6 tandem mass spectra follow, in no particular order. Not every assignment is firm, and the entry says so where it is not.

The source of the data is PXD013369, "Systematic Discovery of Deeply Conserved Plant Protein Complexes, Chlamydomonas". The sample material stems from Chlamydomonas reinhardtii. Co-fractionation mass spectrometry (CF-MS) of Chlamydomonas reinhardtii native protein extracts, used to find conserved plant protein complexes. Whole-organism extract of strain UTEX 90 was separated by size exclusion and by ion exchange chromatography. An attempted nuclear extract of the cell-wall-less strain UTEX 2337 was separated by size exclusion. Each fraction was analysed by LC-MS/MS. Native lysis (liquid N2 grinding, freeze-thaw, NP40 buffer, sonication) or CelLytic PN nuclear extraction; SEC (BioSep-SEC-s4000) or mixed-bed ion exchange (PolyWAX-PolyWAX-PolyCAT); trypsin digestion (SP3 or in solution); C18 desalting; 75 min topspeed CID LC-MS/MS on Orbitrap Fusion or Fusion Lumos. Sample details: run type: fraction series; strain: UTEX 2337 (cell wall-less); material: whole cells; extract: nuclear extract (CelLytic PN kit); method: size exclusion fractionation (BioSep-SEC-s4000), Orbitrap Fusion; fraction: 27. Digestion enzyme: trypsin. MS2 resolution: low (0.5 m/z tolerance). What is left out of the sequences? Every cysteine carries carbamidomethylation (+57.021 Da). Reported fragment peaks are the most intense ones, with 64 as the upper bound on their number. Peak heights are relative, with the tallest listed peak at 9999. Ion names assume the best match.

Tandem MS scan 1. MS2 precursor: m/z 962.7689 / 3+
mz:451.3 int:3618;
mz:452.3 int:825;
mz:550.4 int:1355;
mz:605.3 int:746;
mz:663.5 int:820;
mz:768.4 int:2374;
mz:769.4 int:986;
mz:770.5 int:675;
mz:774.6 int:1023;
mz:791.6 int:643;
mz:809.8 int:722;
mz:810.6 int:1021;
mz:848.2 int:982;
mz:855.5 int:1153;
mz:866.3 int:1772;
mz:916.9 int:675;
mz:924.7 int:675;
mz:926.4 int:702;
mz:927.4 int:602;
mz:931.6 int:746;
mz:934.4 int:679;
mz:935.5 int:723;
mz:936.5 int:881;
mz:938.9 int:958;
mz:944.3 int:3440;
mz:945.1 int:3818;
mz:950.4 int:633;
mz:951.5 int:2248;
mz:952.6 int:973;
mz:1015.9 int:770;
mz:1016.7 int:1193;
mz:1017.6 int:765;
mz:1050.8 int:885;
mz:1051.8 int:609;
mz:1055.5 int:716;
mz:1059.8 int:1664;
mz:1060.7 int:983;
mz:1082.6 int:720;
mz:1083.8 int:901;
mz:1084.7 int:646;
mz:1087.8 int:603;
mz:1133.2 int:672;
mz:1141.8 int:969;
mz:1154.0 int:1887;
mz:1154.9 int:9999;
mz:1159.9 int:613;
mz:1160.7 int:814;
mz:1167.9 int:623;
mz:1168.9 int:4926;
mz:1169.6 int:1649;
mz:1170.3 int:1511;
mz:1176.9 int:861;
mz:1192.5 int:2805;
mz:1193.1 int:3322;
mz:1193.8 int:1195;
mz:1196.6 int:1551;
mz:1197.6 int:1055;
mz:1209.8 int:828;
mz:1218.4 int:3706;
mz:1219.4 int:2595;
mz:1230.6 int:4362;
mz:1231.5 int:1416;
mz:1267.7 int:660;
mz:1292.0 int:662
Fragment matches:
| m/z | ion |
|---|---|
| 451.3 | y3 |
| 550.4 | y4 |
| 663.5 | y5 |
| 791.6 | y6 |
| 951.5 | y7 |
| 1082.6 | y8 |
| 1196.6 | y9 |
| 1267.7 | y10 |
| 1015.9 | y17^2+ |
| 1059.8 | y18^2+ |
| 1176.9 | y20^2+ |
| 605.3 | b6 |
| 768.4 | b7 |
| 855.5 | b8 |
| 774.6 | b14^2+ |
| 1168.9 | b21^2+ |
| 1218.4 | b22^2+ |
| 452.3 | y3 isotope |
| 769.4 | b7 isotope |
| 952.6 | y7 isotope |
| 1197.6 | y9 isotope |
Sequences that fit:
- YGEALAYSPDFFDAAANMCQLVFER as its M+1 isotope | good

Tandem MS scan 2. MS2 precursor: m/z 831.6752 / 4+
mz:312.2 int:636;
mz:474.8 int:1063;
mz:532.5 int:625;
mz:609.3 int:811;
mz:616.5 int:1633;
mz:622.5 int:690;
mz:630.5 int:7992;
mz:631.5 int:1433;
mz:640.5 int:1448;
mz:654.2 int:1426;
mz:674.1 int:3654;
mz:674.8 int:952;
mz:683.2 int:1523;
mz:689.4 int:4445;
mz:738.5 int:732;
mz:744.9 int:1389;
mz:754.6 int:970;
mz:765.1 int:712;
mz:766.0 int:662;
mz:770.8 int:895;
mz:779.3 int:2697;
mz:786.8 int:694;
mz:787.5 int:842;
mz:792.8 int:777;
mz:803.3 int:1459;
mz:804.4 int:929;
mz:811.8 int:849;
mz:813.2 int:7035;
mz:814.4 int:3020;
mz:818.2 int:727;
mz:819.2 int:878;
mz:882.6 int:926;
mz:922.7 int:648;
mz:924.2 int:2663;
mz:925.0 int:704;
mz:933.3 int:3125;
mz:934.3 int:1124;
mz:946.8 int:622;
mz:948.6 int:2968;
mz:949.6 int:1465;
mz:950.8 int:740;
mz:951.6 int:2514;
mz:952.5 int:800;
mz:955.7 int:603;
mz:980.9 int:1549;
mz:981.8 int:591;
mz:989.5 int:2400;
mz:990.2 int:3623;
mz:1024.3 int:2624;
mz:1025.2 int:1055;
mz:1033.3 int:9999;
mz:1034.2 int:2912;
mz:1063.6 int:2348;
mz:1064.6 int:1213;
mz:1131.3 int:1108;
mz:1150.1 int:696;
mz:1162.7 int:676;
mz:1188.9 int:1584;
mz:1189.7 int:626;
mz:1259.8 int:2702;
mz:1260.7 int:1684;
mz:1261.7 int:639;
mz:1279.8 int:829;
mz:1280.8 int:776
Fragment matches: -
Sequences that fit: none found

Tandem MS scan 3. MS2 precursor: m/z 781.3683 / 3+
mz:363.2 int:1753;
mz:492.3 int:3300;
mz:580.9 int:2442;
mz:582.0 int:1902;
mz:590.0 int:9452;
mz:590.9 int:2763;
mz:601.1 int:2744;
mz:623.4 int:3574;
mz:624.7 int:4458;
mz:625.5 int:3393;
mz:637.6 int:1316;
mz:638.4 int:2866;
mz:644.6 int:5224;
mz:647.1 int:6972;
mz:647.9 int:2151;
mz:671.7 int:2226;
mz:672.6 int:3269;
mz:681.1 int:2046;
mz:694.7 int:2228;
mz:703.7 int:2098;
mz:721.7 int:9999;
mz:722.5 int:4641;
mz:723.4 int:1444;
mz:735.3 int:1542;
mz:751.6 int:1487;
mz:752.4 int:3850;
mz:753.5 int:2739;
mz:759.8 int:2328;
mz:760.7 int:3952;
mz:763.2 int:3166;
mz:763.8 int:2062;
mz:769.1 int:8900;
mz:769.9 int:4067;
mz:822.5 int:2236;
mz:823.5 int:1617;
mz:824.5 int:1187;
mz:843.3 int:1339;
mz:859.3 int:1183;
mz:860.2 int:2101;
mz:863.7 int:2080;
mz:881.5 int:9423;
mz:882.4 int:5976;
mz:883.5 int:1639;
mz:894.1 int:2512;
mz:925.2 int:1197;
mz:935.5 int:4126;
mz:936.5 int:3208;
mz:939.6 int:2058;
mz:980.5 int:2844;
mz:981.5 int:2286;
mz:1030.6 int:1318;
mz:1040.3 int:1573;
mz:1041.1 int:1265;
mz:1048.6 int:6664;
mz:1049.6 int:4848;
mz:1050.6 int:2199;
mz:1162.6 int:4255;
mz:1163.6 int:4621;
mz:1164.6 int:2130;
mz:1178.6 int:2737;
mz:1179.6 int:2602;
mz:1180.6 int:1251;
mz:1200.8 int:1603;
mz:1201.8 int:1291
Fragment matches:
| m/z | ion |
|---|---|
| 363.2 | y3 |
| 492.3 | y4 |
| 623.4 | y5 |
| 752.4 | y6 |
| 881.5 | y7 |
| 980.5 | y8 |
| 1178.6 | y10 |
| 590.0 | y10^2+ |
| 647.1 | y11^2+ |
| 703.7 | y12^2+ |
| 759.8 | y13^2+ |
| 822.5 | b9 |
| 935.5 | b10 |
| 1048.6 | b11 |
| 1162.6 | b12 |
| 681.1 | b14^2+ |
| 925.2 | b18^2+ |
| 1040.3 | b20^2+ |
| 1030.6 | b11-18 |
| 882.4 | y7 isotope |
| 1049.6 | b11 isotope |
Sequences that fit:
- VGMSADGGFIINPTVEEMETSR as its M+2 isotope | good

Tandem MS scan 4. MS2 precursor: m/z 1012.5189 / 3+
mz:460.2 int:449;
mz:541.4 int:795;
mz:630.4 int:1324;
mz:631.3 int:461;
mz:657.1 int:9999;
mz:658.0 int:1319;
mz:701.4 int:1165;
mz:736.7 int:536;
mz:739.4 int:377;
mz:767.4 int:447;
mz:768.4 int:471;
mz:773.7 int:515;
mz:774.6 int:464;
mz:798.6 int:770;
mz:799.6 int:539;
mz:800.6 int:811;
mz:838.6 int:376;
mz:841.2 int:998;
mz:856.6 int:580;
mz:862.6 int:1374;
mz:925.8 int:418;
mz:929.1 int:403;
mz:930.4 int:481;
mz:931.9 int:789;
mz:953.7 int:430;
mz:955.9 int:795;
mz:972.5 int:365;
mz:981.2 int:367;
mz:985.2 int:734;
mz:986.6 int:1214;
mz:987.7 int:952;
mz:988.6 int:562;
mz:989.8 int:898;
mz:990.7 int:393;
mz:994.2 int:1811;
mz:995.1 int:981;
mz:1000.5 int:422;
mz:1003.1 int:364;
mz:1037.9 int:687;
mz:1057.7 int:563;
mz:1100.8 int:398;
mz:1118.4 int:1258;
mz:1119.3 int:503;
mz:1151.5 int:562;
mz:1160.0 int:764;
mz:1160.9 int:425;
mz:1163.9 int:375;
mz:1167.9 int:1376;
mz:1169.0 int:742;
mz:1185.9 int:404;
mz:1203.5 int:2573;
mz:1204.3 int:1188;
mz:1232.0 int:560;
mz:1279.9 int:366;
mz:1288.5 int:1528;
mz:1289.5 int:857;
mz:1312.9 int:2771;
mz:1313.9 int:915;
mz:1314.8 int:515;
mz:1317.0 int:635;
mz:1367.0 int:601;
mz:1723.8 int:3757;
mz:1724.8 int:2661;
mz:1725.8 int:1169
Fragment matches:
| m/z | ion |
|---|---|
| 460.2 | y4 |
| 630.4 | y6 |
| 701.4 | y7 |
| 800.6 | y8 |
| 986.6 | y9 |
| 1057.7 | y10 |
| 1185.9 | y12 |
| 925.8 | b19^2+ |
| 989.8 | b21^2+ |
| 1118.4 | b23^2+ |
| 1167.9 | b24^2+ |
| 1203.5 | b25^2+ |
| 1232.0 | b26^2+ |
| 1288.5 | b27^2+ |
| 1317.0 | b28^2+ |
| 631.3 | y6 isotope |
| 987.7 | y9 isotope |
Sequences that fit:
- VAPGLPVHGSTQMSITSGEGAAWVAGLGVER as its M+1 isotope | fair
- VAPGLPVHGSTQ[Deamidated]MSITSGEGAAWVAGLGVER | speculative

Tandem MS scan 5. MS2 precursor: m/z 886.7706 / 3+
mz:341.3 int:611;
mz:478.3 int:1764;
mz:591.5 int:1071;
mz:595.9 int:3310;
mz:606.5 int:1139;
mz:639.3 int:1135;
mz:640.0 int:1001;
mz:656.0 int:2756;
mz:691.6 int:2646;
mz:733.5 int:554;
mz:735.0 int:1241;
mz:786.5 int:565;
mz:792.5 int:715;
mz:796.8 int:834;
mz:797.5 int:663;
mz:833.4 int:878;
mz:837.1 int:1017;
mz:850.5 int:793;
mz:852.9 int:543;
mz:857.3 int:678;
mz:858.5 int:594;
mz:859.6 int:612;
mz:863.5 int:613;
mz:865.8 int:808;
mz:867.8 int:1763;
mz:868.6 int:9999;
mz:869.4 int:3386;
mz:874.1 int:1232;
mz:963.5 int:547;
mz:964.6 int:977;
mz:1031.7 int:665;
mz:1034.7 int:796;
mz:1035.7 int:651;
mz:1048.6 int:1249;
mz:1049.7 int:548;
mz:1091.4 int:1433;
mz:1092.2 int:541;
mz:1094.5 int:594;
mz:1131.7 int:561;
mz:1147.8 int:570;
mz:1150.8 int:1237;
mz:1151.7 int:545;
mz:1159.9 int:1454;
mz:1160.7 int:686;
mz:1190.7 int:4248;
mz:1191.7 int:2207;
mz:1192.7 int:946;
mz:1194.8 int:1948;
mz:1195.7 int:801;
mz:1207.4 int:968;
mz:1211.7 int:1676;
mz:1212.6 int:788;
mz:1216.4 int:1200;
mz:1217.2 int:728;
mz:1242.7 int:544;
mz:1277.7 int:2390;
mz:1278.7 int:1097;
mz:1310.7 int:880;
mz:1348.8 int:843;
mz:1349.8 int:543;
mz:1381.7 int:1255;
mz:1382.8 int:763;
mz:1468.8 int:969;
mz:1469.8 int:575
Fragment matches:
| m/z | ion |
|---|---|
| 478.3 | y3 |
| 591.5 | y4 |
| 733.5 | y6 |
| 964.6 | y8 |
| 1190.7 | y10 |
| 595.9 | y10^2+ |
| 1277.7 | y11 |
| 639.3 | y11^2+ |
| 1348.8 | y12 |
| 1159.9 | y20^2+ |
| 1216.4 | y21^2+ |
| 341.3 | b3 |
| 786.5 | b7 |
| 1048.6 | b9 |
| 1211.7 | b10 |
| 606.5 | b10^2+ |
| 1310.7 | b11 |
| 656.0 | b11^2+ |
| 1381.7 | b12 |
| 691.6 | b12^2+ |
| 1468.8 | b13 |
| 735.0 | b13^2+ |
| 1034.7 | b19^2+ |
| 1091.4 | b20^2+ |
| 1147.8 | b21^2+ |
| 1150.8 | y20-18^2+ |
| 1207.4 | y21-18^2+ |
| 1049.7 | b9 isotope |
| 1191.7 | y10 isotope |
| 1212.6 | b10 isotope |
| 1278.7 | y11 isotope |
| 1349.8 | y12 isotope |
| 1382.8 | b12 isotope |
| 1469.8 | b13 isotope |
Sequences that fit:
- NLIMENAVYYVASPEACAAILW[Dioxidation]K | good

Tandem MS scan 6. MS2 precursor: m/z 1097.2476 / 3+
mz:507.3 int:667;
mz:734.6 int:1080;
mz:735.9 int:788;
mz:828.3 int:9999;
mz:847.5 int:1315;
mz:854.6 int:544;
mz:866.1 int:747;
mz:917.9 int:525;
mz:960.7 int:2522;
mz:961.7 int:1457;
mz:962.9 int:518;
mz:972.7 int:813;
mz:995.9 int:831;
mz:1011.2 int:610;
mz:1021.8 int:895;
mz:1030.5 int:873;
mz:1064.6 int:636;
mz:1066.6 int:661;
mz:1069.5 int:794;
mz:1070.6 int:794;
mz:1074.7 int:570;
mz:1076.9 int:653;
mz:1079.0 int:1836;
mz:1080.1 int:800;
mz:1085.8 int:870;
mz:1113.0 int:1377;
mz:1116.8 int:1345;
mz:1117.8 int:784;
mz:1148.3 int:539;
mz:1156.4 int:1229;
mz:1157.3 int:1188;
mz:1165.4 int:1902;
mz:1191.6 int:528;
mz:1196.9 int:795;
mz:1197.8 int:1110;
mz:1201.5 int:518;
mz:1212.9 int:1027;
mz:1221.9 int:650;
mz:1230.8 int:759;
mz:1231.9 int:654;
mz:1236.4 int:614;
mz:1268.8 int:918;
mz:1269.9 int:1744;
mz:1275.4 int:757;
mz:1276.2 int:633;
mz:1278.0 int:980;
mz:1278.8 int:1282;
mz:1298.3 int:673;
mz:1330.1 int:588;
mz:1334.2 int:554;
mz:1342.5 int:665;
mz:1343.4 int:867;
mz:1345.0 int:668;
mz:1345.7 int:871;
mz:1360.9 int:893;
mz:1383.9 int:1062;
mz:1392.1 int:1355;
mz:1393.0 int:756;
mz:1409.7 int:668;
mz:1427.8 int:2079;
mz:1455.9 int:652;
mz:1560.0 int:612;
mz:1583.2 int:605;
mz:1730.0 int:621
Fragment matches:
| m/z | ion |
|---|---|
| 507.3 | y5 |
| 734.6 | y7 |
| 847.5 | y8 |
| 960.7 | y9 |
| 1116.8 | y11 |
| 1345.0 | y13 |
| 1560.0 | y15 |
| 1011.2 | y19^2+ |
| 1275.4 | y24^2+ |
| 1409.7 | y27^2+ |
| 1268.8 | b13 |
| 1383.9 | b14 |
| 1730.0 | b17 |
| 1030.5 | b20^2+ |
| 1165.4 | b23^2+ |
| 1221.9 | b24^2+ |
| 1342.5 | b26^2+ |
| 1392.1 | b27^2+ |
| 1156.4 | b23-18^2+ |
| 1212.9 | b24-18^2+ |
| 961.7 | y9 isotope |
| 1117.8 | y11 isotope |
Sequences that fit:
- TIANAVVAADKTLDAQFSQNNGVLLQVAGTMK as its M+1 isotope | fair
- TIAN[Deamidated]AVVAADKTLDAQFSQNNGVLLQVAGTMK | speculative
- TIANAVVAADKTLDAQFSQNN[Deamidated]GVLLQVAGTMK | speculative